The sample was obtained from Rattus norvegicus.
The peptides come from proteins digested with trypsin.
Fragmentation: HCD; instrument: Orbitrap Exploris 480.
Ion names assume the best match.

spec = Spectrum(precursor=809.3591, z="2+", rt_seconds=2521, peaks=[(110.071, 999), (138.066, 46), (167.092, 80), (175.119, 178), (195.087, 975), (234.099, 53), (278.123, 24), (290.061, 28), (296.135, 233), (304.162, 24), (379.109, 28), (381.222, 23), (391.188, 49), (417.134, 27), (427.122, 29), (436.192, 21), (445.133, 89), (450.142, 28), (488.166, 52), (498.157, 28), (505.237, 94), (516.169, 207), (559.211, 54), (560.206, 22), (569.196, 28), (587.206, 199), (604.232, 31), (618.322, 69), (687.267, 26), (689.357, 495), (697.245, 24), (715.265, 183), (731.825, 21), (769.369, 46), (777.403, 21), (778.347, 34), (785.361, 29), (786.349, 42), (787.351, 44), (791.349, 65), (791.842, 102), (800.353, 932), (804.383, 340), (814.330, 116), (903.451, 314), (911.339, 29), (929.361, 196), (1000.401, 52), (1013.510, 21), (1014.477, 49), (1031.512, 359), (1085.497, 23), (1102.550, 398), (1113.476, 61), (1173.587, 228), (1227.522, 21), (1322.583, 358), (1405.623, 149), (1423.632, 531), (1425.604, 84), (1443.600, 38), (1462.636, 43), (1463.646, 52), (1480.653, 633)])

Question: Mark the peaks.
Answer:
ion	m/z
y1+ +R	175.119
y2+ +E	304.162
y4+ +NS	505.237
y5+ +L	618.322
y6+ +A	689.357
y7+ +D	804.383
y8+ +V	903.451
y9+ +Q	1031.512
y10+ +A	1102.550
y11+ +A	1173.587
y12+ +C[Methylthio]	1322.583
y13+ +T	1423.632
y14+ +G	1480.653
b2+ +HG	195.087
b3+ +T	296.135
b4+ +C[Methylthio]	445.133
b5+ +A	516.169
b6+ +A	587.206
b7+ +Q	715.265
b8+ +V	814.330
b9+ +D	929.361
b10+ +A	1000.401
b11+ +L	1113.476
b12+ +N	1227.522
b14+ +SE	1443.600
y7-NH3+	787.351
y9-H2O+	1013.510
y9-NH3+	1014.477
y13-H2O+	1405.623
y14-H2O+	1462.636
y14-H2O++	731.825
b3-H2O+	278.123
b4-H2O+	427.122
b5-H2O+	498.157
b6-H2O+	569.196
a2+	167.092
a4+	417.134
a6+	559.211
a7+	687.267
p-H2O++	800.353
int(GTC[Methylthio]A)	379.109
imm H	110.071
y14-H2O+ isotope	1463.646

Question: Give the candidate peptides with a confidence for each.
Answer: HGTC[Methylthio]AAQVDALNSER
Probability correct: 99%

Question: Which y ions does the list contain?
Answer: y1, y2, y4, y5, y6, y7, y8, y9, y10, y11, y12, y13 and y14.

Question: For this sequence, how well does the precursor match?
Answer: The error is +0.1 ppm relative to the theoretical m/z of 809.3590.